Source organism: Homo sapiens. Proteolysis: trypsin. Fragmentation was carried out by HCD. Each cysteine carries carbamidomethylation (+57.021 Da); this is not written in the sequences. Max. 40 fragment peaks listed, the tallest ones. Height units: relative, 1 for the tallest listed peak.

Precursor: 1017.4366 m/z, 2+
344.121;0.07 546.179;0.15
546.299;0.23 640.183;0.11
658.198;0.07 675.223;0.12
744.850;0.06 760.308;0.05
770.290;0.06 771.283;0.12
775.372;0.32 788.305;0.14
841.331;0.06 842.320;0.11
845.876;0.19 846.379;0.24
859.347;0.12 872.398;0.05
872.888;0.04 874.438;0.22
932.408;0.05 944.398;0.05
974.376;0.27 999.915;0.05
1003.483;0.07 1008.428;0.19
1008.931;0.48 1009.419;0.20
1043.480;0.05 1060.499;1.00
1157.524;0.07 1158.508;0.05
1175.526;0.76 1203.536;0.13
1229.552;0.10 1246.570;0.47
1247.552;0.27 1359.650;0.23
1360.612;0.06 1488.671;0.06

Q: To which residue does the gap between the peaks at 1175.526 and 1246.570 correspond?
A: The gap amounts to 71.044; the matching residue is alanine (A) at residue mass 71.037.

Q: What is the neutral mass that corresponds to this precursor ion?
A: From (m/z − 1.00728) × 2 we get 2032.859 Da.

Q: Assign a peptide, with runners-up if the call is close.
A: GGNDSDELAN(deam)GEVGGDRNEK (very high, 99%)

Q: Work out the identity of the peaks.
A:
  344.121 b4
  546.179 b6
  546.299 y4
  658.198 b7-NH3
  675.223 b7
  744.850 y14++
  760.308 a8
  770.290 b8-H2O
  771.283 b8-NH3
  775.372 y7
  788.305 b8
  841.331 b9-H2O
  842.320 b9-NH3
  845.876 y16++
  846.379 y16++ iso1
  859.347 b9
  874.438 y8
  974.376 b10
  1003.483 y9
  1008.428 p-H2O++
  1008.931 p-NH3++
  1043.480 y10-NH3
  1060.499 y10
  1157.524 y11-H2O
  1158.508 y11-NH3
  1175.526 y11
  1229.552 y12-NH3
  1246.570 y12
  1359.650 y13
  1488.671 y14